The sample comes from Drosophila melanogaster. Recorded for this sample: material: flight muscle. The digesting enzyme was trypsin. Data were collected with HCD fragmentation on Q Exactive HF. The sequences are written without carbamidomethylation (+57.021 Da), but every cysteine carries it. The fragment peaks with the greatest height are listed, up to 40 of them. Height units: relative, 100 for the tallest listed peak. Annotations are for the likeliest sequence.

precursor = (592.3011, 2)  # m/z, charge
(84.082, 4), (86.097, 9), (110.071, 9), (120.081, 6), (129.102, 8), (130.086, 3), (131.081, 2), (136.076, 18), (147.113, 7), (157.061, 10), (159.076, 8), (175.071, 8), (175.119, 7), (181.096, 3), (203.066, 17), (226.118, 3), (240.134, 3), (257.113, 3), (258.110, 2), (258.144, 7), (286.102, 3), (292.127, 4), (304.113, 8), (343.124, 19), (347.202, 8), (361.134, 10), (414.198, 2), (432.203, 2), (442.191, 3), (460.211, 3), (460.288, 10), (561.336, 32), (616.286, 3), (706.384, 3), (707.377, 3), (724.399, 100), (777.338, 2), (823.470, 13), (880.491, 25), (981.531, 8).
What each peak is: 175.12: y1 +R; 347.20: y3 +TA; 460.29: y4 +L; 561.34: y5 +T; 724.40: y6 +Y; 823.47: y7 +V; 880.49: y8 +G; 981.53: y9 +T; 203.07: b2 +SD; 304.11: b3 +T; 361.13: b4 +G; 460.21: b5 +V; 706.38: y6-H2O; 707.38: y6-NH3; 286.10: b3-H2O; 343.12: b4-H2O; 442.19: b5-H2O; 175.07: a2; 131.08: internal TG-CO; 159.08: internal TG; 240.13: internal TGV-H2O; 258.14: internal TGV; 86.10: imm(L/I); 136.08: imm(Y)
First choice: SDTGVYTLTAR 99%
Modified residues: none | Chemical formula: C50H82N14O19 | Calculated monoisotopic mass: 1182.5881 Da | Error: -0.4 ppm | Protein: Bent, isoform F (bt, D1YSG0) | Residues: 5342-5352 | Neutral mass: 1182.588 Da | Order not fixed by the main ion series: S1-D2, T9-A10